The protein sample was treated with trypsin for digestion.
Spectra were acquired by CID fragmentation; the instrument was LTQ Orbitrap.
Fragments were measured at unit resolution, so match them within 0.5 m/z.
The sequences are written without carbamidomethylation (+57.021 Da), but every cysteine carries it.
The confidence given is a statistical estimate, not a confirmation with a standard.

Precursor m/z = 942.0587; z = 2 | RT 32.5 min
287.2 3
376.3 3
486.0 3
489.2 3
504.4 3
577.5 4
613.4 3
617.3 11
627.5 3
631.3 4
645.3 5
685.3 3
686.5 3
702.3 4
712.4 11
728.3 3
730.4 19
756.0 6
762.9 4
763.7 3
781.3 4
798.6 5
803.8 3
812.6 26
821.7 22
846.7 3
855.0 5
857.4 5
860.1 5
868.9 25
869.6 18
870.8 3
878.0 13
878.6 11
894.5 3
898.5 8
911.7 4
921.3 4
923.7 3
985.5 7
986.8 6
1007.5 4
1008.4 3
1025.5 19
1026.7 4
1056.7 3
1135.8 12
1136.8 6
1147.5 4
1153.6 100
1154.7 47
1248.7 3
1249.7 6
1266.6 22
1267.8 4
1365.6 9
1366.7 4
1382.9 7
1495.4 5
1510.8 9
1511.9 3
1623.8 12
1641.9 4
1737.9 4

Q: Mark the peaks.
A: 631.3: y5 | 985.5: y8 | 1153.6: y10 | 577.5: y10 2+ | 1266.6: y11 | 1365.6: y12 | 1641.9: y14 | 821.7: y14 2+ | 617.3: b5 | 730.4: b6 | 898.5: b8 | 1510.8: b13 | 1623.8: b14 | 868.9: b15 2+ | 613.4: y5-H2O | 1248.7: y11-H2O | 1249.7: y11-NH3 | 712.4: b6-H2O | 702.3: a6 | 812.6: b14 2+ or y14-H2O 2+ | 1154.7: y10 iso1 | 1267.8: y11 iso1 | 1366.7: y12 iso1 | 1511.9: b13 iso1

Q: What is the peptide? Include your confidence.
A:
1. IKFEVLPAPTREEILK | secure, 99%

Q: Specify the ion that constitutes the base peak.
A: m/z 1153.6 = y10; the last 10 residues (PAPTREEILK), charge 1+.

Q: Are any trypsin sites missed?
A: 2 found, after K2 and R11.